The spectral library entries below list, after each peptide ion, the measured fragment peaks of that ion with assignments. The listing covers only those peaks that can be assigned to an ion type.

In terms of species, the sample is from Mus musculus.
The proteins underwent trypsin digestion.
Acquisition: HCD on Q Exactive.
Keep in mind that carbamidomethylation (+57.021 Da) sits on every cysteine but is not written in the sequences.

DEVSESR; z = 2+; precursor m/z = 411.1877
60.0447 10 Imm-S
72.0812 76 Imm-V
84.0447 21 Imm-E-H2O
88.0398 25 a1
102.0554 22 Imm-E
112.0875 11 Imm-R-NH3
158.0926 6 y1-NH3
175.1191 29 y1
217.0820 100 a2
245.0769 91 b2
245.1244 4 y2-NH3
262.1514 36 y2
344.1462 4 b3
391.1973 11 y3
478.2267 78 y4
577.2957 63 y5
Chance of being right: 98%